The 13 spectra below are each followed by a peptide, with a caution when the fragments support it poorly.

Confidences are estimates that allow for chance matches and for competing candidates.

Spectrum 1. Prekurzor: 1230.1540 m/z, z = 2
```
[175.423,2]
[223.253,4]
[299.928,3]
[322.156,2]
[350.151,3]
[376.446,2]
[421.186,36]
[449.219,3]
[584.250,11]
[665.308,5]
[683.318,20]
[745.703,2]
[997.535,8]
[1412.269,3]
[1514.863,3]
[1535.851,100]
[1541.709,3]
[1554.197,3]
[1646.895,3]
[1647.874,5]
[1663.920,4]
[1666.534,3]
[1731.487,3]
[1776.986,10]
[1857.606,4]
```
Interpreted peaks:
y8 997.535
y14 1535.851
y16 1776.986
b3 421.186
b4 584.250
b5 683.318
b5-H2O 665.308
internal-WY-CO 322.156
internal-WY 350.151
internal-WYV 449.219
Top hit: SFWYVLQPGGILTPVSEYKFK - very likely, 90%
Mods: none
Calculated mass: 2458.2937 Da
Mass error: -0.1 ppm
Cleavages seen: 5 of 20
Protein's organism: Nitrososphaera viennensis

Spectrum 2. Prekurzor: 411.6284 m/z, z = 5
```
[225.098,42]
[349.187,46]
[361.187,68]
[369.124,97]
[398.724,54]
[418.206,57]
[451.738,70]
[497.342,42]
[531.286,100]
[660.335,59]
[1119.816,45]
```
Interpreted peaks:
y3 361.187
y4 418.206
y5 531.286
y6 660.335
y9^2+ 451.738
b6^2+ 349.187
b7^2+ 398.724
Top hit: KGIHNFVVISGGGKELGGER - very likely, 90%
Mods: none
Calculated mass: 2053.1069 Da
Mass error: -0.6 ppm
Cleavages seen: 7 of 19
Protein's organism: Nitrososphaera viennensis

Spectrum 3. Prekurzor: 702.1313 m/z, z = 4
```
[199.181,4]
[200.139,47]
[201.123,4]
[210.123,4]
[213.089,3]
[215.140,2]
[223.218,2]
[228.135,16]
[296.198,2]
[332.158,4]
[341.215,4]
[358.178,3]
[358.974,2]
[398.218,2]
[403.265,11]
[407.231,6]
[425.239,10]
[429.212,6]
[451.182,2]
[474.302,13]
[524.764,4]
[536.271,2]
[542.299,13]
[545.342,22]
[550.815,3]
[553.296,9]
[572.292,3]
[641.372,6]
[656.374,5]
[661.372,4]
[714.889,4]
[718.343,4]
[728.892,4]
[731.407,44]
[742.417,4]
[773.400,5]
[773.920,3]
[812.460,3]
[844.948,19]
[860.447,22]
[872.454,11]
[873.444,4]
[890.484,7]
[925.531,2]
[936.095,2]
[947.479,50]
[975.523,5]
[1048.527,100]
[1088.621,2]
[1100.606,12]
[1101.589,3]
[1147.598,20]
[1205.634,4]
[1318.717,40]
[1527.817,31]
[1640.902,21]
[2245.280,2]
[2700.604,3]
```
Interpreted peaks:
y4 403.265
y5 474.302
y6 545.342
y8 731.407
y9 860.447
y10 947.479
y11 1048.527
y11^2+ 524.764
y12 1147.598
y17^2+ 844.948
b2 228.135
b3 341.215
b12^2+ 656.374
y2-NH3 201.123
b2-H2O 210.123
b4-NH3 425.239
b5-H2O 553.296
b8-H2O 872.454
b8-NH3 873.444
b10-NH3 1100.606
b13-H2O^2+ 728.892
b14-H2O 1527.817
b15-H2O 1640.902
a2 200.139
internal-LT 215.140
internal-PYA 332.158
internal-PPY 358.178
internal-PPYA 429.212
internal-TEYG 451.182
internal-PPYAL 542.299
Top hit: QVLTEYGVKVPPYALVTSEADAAGKAK - very likely, 90%
Mods: none
Calculated mass: 2804.4960 Da
Mass error: +0.0 ppm
Cleavages seen: 12 of 26
Protein's organism: Nitrososphaera viennensis

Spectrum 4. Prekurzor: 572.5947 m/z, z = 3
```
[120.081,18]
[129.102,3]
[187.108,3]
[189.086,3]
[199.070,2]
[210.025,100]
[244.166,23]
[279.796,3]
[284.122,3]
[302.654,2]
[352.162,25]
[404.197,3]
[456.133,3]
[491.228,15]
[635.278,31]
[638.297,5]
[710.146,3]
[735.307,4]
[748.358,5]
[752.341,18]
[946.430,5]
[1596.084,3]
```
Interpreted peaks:
y2 244.166
y3 404.197
y4 491.228
y5 638.297
y6 752.341
b3 352.162
b6 635.278
b7 748.358
y1-H2O 129.102
y6-NH3 735.307
b9-H2O 946.430
a2 187.108
internal-PGE 284.122
immonium F 120.081
Top hit: DVHPGEISENFSC[+57.0215]PK - near certain, 99%
Mods: carbamidomethylation on C13
Calculated mass: 1714.7621 Da
Mass error: +0.1 ppm
Cleavages seen: 8 of 14
Protein's organism: Nitrososphaera viennensis

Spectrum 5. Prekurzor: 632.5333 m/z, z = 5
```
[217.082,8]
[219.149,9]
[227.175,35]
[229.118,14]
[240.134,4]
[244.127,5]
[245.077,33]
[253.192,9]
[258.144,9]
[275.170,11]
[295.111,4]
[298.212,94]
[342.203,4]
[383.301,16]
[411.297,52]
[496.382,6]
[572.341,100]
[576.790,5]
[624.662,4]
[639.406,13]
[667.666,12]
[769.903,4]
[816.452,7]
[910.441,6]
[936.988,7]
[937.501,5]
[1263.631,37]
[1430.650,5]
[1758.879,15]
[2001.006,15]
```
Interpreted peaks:
y2 275.170
y5 572.341
y10^2+ 576.790
y15 1758.879
y16^3+ 624.662
y17 2001.006
y17^3+ 667.666
b3 298.212
b4 411.297
b6 639.406
y2-NH3 258.144
a4 383.301
internal-DE-CO 217.082
internal-LL 227.175
internal-LD 229.118
internal-DK 244.127
internal-DE 245.077
internal-LLD 342.203
Top hit: IALLLDEGSFVEIDKYVTHRGDDPTVQK - very likely, 90%
Mods: none
Calculated mass: 3157.6295 Da
Mass error: +0.2 ppm
Cleavages seen: 9 of 27
Protein's organism: Nitrososphaera viennensis

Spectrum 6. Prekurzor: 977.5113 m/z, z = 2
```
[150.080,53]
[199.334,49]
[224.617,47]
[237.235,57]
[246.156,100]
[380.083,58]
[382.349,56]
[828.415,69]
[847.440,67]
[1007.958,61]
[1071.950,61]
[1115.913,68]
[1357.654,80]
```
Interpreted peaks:
y2 246.156
y8 828.415
y13 1357.654
Top hit: QKNIIGTSFHPELAGDAR - toss-up, 60%

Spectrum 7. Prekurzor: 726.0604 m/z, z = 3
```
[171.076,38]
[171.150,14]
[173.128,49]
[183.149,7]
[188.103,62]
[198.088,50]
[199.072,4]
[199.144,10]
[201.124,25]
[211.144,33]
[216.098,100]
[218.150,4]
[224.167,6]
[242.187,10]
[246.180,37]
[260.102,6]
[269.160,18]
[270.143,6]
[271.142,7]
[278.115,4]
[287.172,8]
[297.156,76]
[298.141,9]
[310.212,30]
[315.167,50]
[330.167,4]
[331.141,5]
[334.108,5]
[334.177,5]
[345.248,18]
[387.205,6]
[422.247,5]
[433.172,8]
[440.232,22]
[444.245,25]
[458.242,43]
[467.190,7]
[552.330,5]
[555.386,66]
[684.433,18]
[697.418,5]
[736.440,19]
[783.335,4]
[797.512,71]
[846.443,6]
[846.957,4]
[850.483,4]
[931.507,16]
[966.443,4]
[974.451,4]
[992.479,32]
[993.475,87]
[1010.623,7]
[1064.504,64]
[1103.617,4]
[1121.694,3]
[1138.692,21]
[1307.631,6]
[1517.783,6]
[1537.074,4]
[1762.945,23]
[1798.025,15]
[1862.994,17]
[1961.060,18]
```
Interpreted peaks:
y2 246.180
y3 345.248
y3^2+ 173.128
y5 555.386
y6 684.433
y7 797.512
y9 1010.623
y10 1138.692
y14^2+ 846.443
y15 1762.945
y16^2+ 931.507
y17 1961.060
b2 216.098
b3 315.167
b2-H2O 198.088
b2-NH3 199.072
b3-H2O 297.156
b3-NH3 298.141
a2 188.103
a3 287.172
internal-VV-CO 171.150
internal-PL-CO 183.149
internal-VV 199.144
internal-TV 201.124
internal-PL 211.144
internal-PLV 310.212
internal-ADM[+15.9949] 334.108
internal-VADM[+15.9949] 433.172
Top hit: NTVVADM[+15.9949]YKQNVLEPLVVK - near certain, 99%
Mods: oxidation on M7
Calculated mass: 2175.1609 Da
Mass error: -0.7 ppm
Cleavages seen: 11 of 18
Protein's organism: Nitrososphaera viennensis

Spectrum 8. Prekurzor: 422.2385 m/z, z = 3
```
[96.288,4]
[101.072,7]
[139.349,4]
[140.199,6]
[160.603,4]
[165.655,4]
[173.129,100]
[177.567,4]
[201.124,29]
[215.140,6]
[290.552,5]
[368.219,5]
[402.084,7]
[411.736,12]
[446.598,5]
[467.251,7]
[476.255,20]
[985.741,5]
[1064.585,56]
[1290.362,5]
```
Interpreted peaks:
y6^2+ 411.736
y7^2+ 476.255
y8 1064.585
b2 201.124
y7-H2O^2+ 467.251
a2 173.129
immonium Q 101.072
Top hit: SLIEQYVTRR - very likely, 90%
Mods: none
Calculated mass: 1263.6935 Da
Mass error: +0.1 ppm
Cleavages seen: 3 of 9
Protein's organism: Nitrososphaera viennensis

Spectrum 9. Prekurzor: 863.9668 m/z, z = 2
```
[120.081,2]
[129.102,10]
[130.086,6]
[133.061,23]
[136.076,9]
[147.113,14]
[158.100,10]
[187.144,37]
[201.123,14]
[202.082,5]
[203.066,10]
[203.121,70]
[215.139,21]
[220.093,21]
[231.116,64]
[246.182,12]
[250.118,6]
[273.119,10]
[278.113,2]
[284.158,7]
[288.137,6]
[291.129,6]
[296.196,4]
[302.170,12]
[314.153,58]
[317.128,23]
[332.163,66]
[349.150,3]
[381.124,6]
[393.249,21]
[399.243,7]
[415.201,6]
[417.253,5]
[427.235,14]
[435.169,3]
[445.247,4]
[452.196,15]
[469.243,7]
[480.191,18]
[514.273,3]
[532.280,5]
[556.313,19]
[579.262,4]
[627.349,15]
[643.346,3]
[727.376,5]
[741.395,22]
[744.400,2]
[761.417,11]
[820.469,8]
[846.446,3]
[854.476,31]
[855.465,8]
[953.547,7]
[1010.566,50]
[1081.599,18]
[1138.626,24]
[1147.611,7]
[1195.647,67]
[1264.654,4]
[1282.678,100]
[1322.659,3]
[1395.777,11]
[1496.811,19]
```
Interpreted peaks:
y1 147.113
y2 246.182
y3 393.249
y4 556.313
y5 627.349
y6 741.395
y7 854.476
y8 953.547
y9 1010.566
y10 1081.599
y11 1138.626
y12 1195.647
y13 1282.678
y15 1496.811
b2 231.116
b3 332.163
b4 445.247
b5 532.280
y1-H2O 129.102
y1-NH3 130.086
b3-H2O 314.153
b4-H2O 427.235
b5-H2O 514.273
a2 203.121
a4 417.253
internal-TL-CO 187.144
internal-VT 201.123
internal-SGG 202.082
internal-TL 215.139
internal-SGGA 273.119
internal-TLS-H2O 284.158
internal-TLS 302.170
internal-NAY 349.150
immonium F 120.081
immonium Y 136.076
Top hit: MVTLSGGAGVLNAYFVK - near certain, 99%
Mods: none
Calculated mass: 1725.9124 Da
Mass error: +3.9 ppm
Cleavages seen: 15 of 16
Protein's organism: Nitrososphaera viennensis

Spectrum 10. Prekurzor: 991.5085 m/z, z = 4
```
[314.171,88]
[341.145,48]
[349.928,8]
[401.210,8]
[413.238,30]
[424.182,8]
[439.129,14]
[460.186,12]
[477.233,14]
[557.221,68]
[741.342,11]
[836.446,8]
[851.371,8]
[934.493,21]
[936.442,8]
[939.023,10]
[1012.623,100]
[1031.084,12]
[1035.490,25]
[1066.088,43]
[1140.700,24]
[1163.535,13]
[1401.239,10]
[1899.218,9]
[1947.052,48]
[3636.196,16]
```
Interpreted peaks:
y10 1012.623
y11 1140.700
y18 1947.052
y20^2+ 1066.088
b3 314.171
b4 413.238
b7 851.371
b9 1035.490
b10 1163.535
internal-QPD 341.145
internal-YC[+57.0215]D 439.129
internal-C[+57.0215]DIA 460.186
internal-DVVY 477.233
internal-PDQTD 557.221
Top hit: VDVVYC[+57.0215]DIAQPDQTDIAIANC[+57.0215]NAYLKPGGVMLLVVK - very likely, 90%
Mods: carbamidomethylation on C6 and carbamidomethylation on C21
Calculated mass: 3961.9992 Da
Mass error: +1.4 ppm
Cleavages seen: 9 of 35
Protein's organism: Nitrososphaera viennensis

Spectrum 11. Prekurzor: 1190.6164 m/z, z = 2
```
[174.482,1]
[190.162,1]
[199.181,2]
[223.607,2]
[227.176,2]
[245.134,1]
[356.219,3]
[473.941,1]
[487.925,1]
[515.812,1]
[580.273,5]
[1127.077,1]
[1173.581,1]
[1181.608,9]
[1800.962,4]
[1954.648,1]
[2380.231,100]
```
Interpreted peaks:
y6 580.273
b2 227.176
b3 356.219
b16 1800.962
a2 199.181
prec-H2O^2+ 1181.608
prec 2380.231
Top hit: ILEIGQNGIRTEFSNKGTMSGK - toss-up, 60%

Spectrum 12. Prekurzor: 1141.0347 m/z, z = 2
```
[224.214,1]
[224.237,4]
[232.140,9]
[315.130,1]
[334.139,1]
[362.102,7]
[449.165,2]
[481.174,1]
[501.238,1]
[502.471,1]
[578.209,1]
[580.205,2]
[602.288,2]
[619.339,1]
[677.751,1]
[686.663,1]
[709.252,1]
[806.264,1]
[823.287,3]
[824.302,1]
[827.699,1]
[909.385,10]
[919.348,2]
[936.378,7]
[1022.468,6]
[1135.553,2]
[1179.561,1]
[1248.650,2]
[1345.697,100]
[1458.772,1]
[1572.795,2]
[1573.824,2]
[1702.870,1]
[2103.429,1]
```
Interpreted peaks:
y2 232.140
y5 501.238
y6 602.288
y8 909.385
y9 1022.468
y10 1135.553
y11 1248.650
y12 1345.697
y13 1458.772
y14 1572.795
b3 362.102
b5 580.205
b6 709.252
b7 823.287
b8 936.378
b7-NH3 806.264
b8-NH3 919.348
internal-AEN 315.130
internal-DFA 334.139
internal-DDFA 449.165
Top hit: MDDFAENIPLLIC[+57.0215]FTGPDGR - near certain, 99%
Mods: carbamidomethylation on C13
Calculated mass: 2280.0555 Da
Mass error: -0.3 ppm
Cleavages seen: 12 of 19
Protein's organism: Nitrososphaera viennensis

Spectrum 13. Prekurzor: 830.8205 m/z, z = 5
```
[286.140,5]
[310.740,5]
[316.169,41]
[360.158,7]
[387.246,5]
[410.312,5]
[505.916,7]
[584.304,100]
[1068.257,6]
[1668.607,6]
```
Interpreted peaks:
y6 584.304
b3 316.169
internal-AVD 286.140
internal-DPF 360.158
Top hit: MLAVDPFADENNLILHFLINKNDILDMARNDPPADGK - toss-up, 60%

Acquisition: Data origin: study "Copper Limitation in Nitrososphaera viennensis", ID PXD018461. Origin (species): Nitrososphaera viennensis EN76. The digestion used trypsin. Measured on Q Exactive Plus. Fragments with a clear isotope pattern were recalculated as singly charged ions.